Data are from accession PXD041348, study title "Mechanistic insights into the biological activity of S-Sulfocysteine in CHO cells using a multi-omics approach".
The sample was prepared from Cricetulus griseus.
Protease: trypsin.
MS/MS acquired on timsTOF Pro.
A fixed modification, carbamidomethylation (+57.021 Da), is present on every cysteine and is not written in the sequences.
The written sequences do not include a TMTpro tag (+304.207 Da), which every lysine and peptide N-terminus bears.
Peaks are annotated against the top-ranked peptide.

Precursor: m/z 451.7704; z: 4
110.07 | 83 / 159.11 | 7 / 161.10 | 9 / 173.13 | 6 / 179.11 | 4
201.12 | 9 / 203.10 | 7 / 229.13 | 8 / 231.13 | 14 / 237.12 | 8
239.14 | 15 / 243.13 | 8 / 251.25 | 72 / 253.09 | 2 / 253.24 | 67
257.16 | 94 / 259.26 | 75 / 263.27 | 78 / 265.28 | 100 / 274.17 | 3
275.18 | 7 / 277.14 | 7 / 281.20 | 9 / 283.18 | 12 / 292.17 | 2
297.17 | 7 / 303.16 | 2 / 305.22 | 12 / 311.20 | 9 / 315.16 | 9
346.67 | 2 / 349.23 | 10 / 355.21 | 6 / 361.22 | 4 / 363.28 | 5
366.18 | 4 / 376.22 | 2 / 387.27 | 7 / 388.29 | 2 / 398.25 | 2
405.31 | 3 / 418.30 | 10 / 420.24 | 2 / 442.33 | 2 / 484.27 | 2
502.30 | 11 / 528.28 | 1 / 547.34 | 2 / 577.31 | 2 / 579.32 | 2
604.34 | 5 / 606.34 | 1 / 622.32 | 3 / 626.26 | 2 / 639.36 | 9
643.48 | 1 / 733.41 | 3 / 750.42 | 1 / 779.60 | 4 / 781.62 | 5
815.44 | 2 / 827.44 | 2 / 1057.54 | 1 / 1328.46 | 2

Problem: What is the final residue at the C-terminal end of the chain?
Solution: That is arginine (R).

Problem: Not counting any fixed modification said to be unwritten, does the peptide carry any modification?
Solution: Negative.

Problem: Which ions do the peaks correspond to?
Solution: y3 +IVR 387.27 | y4 +D 502.30 | y5 +H 639.36 | b1 +I 418.30 | b2 +E 547.34 | b4 +GE 733.41 | y2-NH3 257.16 | imm(H) 110.07 | cleaved tag 305.22

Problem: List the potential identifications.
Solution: IEGEKHDIVR - near certain

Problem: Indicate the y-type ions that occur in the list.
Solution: y3, y4 and y5.